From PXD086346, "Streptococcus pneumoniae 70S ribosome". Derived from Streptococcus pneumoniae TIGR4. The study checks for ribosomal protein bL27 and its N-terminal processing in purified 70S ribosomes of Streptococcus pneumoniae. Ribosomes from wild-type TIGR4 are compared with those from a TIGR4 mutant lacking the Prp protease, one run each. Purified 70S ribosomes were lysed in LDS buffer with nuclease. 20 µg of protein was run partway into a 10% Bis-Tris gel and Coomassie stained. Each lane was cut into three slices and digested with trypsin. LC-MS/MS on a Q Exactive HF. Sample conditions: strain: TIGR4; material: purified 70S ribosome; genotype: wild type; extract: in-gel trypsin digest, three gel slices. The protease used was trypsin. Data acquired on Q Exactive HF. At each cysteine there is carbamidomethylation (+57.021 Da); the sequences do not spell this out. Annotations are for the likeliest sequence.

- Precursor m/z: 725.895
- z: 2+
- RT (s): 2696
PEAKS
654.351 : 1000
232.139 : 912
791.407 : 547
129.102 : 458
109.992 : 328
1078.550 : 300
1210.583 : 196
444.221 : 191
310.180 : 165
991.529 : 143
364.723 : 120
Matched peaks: y2 +GR at 232.139; y4 +PD at 444.221; y6 +PL at 654.351; y7 +H at 791.407; y9 +TV at 991.529; y10 +S at 1078.550
Sequence: KLMSTVHPLPDGR (prob. 0.99)
Modified residues: none
Monoisotopic mass: 1449.7762 Da
Protein: P-type Ca(2+) transporter (SP_1551, A0A0H2UQU8)
Organism: Streptococcus pneumoniae
Neutral mass: 1449.775 Da
Order not shown by the fragments: K1-M3, T5-V6, P8-L9, P10-D11, G12-R13